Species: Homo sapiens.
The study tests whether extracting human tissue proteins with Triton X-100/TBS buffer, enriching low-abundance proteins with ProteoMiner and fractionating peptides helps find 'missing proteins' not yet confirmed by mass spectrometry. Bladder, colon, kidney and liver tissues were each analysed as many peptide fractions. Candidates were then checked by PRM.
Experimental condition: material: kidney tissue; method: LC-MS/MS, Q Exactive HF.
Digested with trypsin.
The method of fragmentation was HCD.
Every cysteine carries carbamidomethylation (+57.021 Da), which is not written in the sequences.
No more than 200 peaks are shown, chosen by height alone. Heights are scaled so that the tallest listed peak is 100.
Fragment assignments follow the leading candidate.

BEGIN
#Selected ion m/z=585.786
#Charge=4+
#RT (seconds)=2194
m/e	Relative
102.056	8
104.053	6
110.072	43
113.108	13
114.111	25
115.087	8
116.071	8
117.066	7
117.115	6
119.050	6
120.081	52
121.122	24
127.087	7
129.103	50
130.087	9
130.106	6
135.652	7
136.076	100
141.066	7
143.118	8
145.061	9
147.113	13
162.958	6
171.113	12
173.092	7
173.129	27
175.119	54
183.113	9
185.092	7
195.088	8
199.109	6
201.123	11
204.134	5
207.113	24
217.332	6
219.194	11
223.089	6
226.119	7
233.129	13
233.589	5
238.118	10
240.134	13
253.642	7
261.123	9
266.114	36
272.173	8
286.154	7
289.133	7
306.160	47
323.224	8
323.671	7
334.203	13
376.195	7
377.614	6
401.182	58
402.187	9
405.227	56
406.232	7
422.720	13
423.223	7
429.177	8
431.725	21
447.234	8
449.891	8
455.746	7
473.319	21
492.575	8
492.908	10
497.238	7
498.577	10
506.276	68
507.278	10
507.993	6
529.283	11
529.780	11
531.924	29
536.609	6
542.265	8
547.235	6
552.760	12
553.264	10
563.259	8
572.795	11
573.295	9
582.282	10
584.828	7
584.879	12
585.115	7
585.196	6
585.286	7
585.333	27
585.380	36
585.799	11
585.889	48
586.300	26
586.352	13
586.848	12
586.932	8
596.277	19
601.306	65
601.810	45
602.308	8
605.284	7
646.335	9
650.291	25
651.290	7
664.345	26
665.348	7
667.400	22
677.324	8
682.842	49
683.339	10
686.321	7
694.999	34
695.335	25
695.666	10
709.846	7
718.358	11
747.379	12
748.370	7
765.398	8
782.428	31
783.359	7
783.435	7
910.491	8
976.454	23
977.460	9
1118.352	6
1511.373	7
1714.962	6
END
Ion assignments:
110.072 → imm H
117.066 → a2
120.081 → imm F
136.076 → imm Y
145.061 → b2
175.119 → y1
204.134 → y5+++
240.134 → b3-H2O
334.203 → y6++
447.234 → y8-NH3++
455.746 → y8++
473.319 → y4
529.283 → y9++
529.780 → y9++ 13C
572.795 → y10++
573.295 → y10++ 13C
601.306 → y11++
601.810 → y11++ 13C
602.308 → y11++ 13C2
667.400 → y6
682.842 → y12++
683.339 → y12++ 13C
694.999 → y19+++
695.335 → y19+++ 13C
695.666 → y19+++ 13C2
709.846 → y13-NH3++
718.358 → y13++
765.398 → y7-NH3
782.428 → y7
783.435 → y7 13C
910.491 → y8
976.454 → b10
977.460 → b10 13C
Best hit: GSLSTDKDTAYGSFQN[+0.9840]GHGIKR [99%]
Modifications: deamidation on N16; Formula: C99H154N30O36; Calculated mass: 2339.1142 Da; Cleavages seen: 13 of 21; Source protein: Dedicator of cytokinesis protein 11 (DOCK11, Q5JSL3); Organism: Homo sapiens; Measured neutral mass: 2339.115 Da